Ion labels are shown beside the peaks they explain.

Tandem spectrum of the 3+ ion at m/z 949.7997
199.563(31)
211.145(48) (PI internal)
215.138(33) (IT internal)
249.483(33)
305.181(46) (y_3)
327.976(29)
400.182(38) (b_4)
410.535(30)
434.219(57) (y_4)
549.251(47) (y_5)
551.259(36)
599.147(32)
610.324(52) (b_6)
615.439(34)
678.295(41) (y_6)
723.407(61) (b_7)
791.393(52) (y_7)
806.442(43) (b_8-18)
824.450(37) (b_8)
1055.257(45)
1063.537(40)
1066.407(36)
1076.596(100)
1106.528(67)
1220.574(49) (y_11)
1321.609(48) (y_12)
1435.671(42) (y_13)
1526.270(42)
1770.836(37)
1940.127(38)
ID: TPNSPIITIVDNFNTDNSIIEN(deam)EGTK
Estimated confidence: very likely, 90%
PTMs: deamidation on N22
Elemental formula: C122H195N31O47
Theoretical neutral mass: 2846.3822 Da
Error: -1.7 ppm
Matched intensity: 52%
Source protein: prolyl oligopeptidase (SAMN05444388_101632, A0A1M5GZK3)
Position in protein: 276-301

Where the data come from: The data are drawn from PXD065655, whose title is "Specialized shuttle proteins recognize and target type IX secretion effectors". Organism(s): Flavobacterium johnsoniae. Enzyme used for proteolysis: trypsin. Source instrument: Q Exactive Plus. Note that fragments of known charge are reported as if singly charged.